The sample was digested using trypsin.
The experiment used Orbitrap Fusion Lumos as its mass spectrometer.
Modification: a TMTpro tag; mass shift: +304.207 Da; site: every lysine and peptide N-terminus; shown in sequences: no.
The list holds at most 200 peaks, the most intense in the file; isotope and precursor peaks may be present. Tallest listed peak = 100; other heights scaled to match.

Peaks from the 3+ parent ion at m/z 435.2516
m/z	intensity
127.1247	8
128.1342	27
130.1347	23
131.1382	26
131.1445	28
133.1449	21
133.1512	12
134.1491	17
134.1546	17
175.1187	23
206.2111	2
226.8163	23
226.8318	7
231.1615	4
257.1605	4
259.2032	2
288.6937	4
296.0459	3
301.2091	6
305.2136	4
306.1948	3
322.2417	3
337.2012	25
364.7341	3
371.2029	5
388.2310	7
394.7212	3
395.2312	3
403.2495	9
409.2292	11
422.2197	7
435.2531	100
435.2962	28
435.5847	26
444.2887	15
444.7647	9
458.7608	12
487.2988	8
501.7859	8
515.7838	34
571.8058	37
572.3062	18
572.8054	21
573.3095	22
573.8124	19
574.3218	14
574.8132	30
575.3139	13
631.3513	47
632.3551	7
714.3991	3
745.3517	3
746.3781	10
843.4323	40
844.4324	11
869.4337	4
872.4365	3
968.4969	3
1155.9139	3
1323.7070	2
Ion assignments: 175.1187 y1 +R, 388.2310 y3 +NV, 487.2988 y4 +V, 631.3513 y6 +GS, 746.3781 y7 +D, 843.4323 y8 +P, 422.2197 y8²⁺, 231.1615 b1²⁺ +R, 337.2012 b3²⁺ +PD, 409.2292 b5²⁺ +GS, 458.7608 b6²⁺ +V, 515.7838 b7²⁺ +N, 257.1605 y2-NH3, 371.2029 y3-NH3, 435.2531 prec³⁺, 305.2136 cleaved tag, 127.1247 reporter ion, 128.1342 reporter ion, 130.1347 reporter ion, 131.1382 reporter ion, 131.1445 reporter ion, 133.1449 reporter ion, 133.1512 reporter ion, 134.1491 reporter ion, 134.1546 reporter ion, 435.5847 prec³⁺ M+1, 632.3551 y6 M+1, 844.4324 y8 M+1
First choice: RPDGSVNVR
Assignment confidence: very strong, 99%
Modifications: only the fixed ones; Matched intensity: 63%; Backbone bonds with an ion: 7 of 8; Order not fixed by the main ion series: G4-S5